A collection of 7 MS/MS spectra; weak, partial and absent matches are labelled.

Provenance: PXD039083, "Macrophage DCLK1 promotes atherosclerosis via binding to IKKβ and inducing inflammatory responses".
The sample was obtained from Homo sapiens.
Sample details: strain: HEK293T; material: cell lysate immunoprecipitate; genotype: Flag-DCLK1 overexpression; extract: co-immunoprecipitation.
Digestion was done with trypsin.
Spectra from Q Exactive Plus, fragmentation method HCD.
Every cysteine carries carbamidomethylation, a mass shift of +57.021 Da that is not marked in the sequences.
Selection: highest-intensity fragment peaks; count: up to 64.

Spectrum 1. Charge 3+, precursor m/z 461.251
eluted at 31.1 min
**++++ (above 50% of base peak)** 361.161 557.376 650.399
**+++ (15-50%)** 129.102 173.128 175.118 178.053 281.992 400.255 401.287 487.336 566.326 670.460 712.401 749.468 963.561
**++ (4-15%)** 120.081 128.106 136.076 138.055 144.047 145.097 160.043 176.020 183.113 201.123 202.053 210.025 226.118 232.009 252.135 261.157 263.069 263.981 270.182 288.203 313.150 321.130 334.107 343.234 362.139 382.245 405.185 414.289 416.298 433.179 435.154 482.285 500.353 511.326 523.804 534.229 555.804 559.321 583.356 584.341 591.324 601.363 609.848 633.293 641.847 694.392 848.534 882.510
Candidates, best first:
1) VTAM[+15.9949]DVVYALKR (0.90)
Mods: oxidation on M4
Intensity explained: 37%
From protein: Histone H4 (H4C1, P62805)
Residues: 82-93
What each peak is: {"136.076": "imm. Y", "173.128": "a2", "175.118": "y1", "183.113": "b2-H2O", "201.123": "b2", "334.107": "internal-AM[+15.9949]D", "362.139": "internal-M[+15.9949]DV", "416.298": "y3", "433.179": "internal-AM[+15.9949]DV", "435.154": "internal-TAM[+15.9949]D", "482.285": "y8++", "487.336": "y4", "523.804": "y9-CH4SO++", "534.229": "b5", "555.804": "y9++", "559.321": "y10-CH4SO++", "591.324": "y10++", "609.848": "y11-CH4SO++", "633.293": "b6", "641.847": "y11++", "650.399": "y5", "749.468": "y6", "848.534": "y7", "963.561": "y8"}

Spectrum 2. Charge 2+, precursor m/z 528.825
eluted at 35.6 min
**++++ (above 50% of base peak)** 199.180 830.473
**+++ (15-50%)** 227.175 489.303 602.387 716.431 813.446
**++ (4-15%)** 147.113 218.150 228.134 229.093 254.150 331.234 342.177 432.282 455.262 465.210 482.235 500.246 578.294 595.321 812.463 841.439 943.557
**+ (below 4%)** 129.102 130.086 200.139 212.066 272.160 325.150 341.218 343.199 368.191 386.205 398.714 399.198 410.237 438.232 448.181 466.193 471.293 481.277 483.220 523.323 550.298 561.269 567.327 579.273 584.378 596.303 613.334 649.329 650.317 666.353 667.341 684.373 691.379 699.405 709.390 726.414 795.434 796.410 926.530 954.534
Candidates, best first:
1) LINNLGTIAK (0.99)
Mods: none
Intensity explained: 81%
What each peak is: {"129.102": "y1-H2O", "130.086": "y1-NH3", "147.113": "y1", "199.180": "a2", "200.139": "y2-H2O", "218.150": "y2", "227.175": "b2", "228.134": "internal-IN", "229.093": "internal-NN", "254.150": "internal-LGT-H2O", "272.160": "internal-LGT", "331.234": "y3", "341.218": "b3", "342.177": "internal-INN", "343.199": "internal-GTIA", "386.205": "internal-NLGT", "399.198": "internal-NNLG", "432.282": "y4", "438.232": "b4-NH3", "455.262": "b4", "471.293": "y5-H2O", "489.303": "y5", "584.378": "y6-H2O", "602.387": "y6", "699.405": "y7-NH3", "709.390": "b7-NH3", "716.431": "y7", "726.414": "b7", "812.463": "y8-H2O", "813.446": "y8-NH3", "830.473": "y8", "926.530": "y9-NH3", "943.557": "y9"}

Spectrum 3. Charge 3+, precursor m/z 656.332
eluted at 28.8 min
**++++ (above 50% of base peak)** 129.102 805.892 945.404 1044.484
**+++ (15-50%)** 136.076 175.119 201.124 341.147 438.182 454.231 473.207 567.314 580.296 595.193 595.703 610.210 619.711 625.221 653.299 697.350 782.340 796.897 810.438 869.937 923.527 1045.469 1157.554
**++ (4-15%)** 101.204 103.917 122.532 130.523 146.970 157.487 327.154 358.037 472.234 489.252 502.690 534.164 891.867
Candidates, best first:
1) DIKPENLLVYEHQD[-18.0106]GSK (0.60)
2) DIKPENLLVYEHQDGS[-18.0106]K (0.25)
Same sequence; the site is what is uncertain.
From protein: Serine/threonine-protein kinase DCLK1 (DCLK1, O15075)
Residues: 511-527
What each peak is, assuming the first: {"129.102": "y1-H2O", "136.076": "imm. Y", "201.124": "a2", "327.154": "y6++", "341.147": "internal-PEN", "454.231": "internal-PENL", "473.207": "y8++", "567.314": "internal-PENLL", "580.296": "y15+++", "653.299": "y6", "697.350": "b6", "782.340": "y7", "796.897": "y14-H2O++", "805.892": "y14++", "810.438": "b7", "869.937": "y15++", "923.527": "b8", "945.404": "y8", "1044.484": "y9", "1157.554": "y10"}

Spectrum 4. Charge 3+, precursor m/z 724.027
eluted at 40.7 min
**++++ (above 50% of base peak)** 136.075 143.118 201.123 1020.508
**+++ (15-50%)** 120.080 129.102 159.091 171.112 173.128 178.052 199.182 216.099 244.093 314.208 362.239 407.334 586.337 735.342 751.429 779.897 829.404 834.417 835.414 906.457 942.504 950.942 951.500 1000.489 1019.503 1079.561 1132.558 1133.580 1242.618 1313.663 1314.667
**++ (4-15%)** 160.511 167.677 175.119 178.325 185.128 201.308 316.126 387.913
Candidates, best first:
1) GIVDQSQ[+0.9840]QAYQEAFEISKK (0.50)
2) GIVDQSQQ[+0.9840]AYQEAFEISKK (0.40)
Same sequence; the site is what is uncertain.
From protein: 14-3-3 protein zeta/delta (YWHAZ, P63104)
Residues: 140-158
What each peak is, assuming the first: {"120.080": "imm. F", "129.102": "y1-H2O", "136.075": "imm. Y", "143.118": "a2", "171.112": "b2", "362.239": "y3", "751.429": "y6", "829.404": "y14++", "950.942": "y16++", "951.500": "y8", "1000.489": "y17++", "1079.561": "y9", "1242.618": "y10", "1313.663": "y11", "1314.667": "y11 13C"}

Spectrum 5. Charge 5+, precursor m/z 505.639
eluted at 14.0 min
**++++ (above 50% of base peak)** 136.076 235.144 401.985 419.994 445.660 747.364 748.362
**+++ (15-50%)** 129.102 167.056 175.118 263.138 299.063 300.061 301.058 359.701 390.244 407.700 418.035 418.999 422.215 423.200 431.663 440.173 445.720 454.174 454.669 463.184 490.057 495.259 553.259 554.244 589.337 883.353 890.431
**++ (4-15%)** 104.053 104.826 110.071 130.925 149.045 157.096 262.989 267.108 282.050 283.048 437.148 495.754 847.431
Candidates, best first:
1) HQ[+0.9840]GVMVGM[+15.9949]GQKDSYVGDEAQSKR (0.75)
2) HQGVMVGM[+15.9949]GQKDSYVGDEAQSKR as its M+1 isotope (0.10)
Deamidation and a 13C precursor both add about 1 Da.
What each peak is, assuming the first: {"104.053": "imm. M", "110.071": "imm. H", "136.076": "imm. Y", "175.118": "y1", "267.108": "b2", "359.701": "y6++", "390.244": "y3", "423.200": "b4", "445.720": "y8++", "495.259": "y9++", "554.244": "b5", "589.337": "y5", "890.431": "y8"}

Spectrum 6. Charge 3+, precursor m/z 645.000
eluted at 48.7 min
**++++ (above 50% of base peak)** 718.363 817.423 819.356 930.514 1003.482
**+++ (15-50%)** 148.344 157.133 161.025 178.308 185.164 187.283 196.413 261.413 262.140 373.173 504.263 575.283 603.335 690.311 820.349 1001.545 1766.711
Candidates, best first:
1) M[+15.9949]KDLADELALVDVIEDK (0.99)
Mods: oxidation on M1
Intensity explained: 73%
From protein: L-lactate dehydrogenase A chain (LDHA, P00338)
Residues: 41-57
What each peak is: {"262.140": "y2", "373.173": "y3-H2O", "504.263": "y4", "575.283": "b5", "603.335": "y5", "690.311": "b6", "718.363": "y6", "817.423": "y7", "819.356": "b7", "930.514": "y8", "1001.545": "y9", "1003.482": "b9"}

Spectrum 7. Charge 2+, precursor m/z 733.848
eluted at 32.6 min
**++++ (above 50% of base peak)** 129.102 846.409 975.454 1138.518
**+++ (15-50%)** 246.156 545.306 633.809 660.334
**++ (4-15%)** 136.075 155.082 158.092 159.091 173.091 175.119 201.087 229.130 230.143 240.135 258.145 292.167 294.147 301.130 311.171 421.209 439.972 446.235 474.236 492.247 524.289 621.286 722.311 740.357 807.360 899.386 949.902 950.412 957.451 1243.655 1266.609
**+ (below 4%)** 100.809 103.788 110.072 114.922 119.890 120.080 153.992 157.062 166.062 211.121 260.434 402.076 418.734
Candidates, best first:
1) AEKYEWDVAEAR (0.99)
Mods: none
Intensity explained: 72%
From protein: Elongation factor 2 (EEF2, P13639)
Residues: 636-647
What each peak is: {"136.075": "imm. Y", "158.092": "y1-NH3", "159.091": "imm. W", "173.091": "a2", "175.119": "y1", "201.087": "b2", "229.130": "y2-NH3", "240.135": "internal-EK-H2O", "246.156": "y2", "258.145": "internal-EK", "292.167": "internal-KY", "311.171": "b3-H2O", "421.209": "internal-EKY", "446.235": "y4", "474.236": "b4-H2O", "492.247": "b4", "545.306": "y5", "621.286": "b5", "633.809": "y10++", "660.334": "y6", "807.360": "b6", "846.409": "y7", "957.451": "y8-H2O", "975.454": "y8", "1138.518": "y9", "1266.609": "y10"}